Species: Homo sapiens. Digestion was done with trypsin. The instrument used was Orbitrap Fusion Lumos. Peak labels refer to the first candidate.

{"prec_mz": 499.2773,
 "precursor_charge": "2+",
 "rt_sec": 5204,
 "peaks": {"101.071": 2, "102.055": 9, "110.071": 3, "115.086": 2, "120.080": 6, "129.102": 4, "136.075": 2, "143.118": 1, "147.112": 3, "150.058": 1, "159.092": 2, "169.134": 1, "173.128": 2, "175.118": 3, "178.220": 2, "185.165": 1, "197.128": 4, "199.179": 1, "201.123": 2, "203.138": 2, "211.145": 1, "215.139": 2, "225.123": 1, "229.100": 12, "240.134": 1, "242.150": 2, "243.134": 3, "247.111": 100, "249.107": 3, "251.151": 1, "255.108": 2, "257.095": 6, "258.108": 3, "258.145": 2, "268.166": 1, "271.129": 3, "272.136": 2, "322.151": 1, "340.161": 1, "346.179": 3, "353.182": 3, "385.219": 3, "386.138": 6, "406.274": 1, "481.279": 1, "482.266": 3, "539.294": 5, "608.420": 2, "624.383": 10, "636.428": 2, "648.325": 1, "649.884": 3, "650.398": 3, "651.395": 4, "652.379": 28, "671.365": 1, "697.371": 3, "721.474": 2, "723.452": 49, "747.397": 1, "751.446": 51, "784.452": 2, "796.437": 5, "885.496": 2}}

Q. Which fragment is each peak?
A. 150.058 y1 +M | 247.111 y2 +P | 346.179 y3 +V | 272.136 b2 +DR | 385.219 b3 +I | 539.294 b5 +PG | 652.379 b6 +I | 751.446 b7 +V | 229.100 y2-18 | 255.108 b2-17 | 624.383 a6 | 723.452 a7 | 169.134 VP-28 internal | 197.128 VP internal | 211.145 IP internal | 268.166 IPG internal

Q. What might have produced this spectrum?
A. DRIPGIVPM
Est. probability: 0.99
Other possibilities: n/a

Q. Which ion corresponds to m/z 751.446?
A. The peak at m/z 751.446 comes from b7, that is, the first 7 residues (DRIPGIV), charge 1+.

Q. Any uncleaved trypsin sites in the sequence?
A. The peptide has 1, after R2.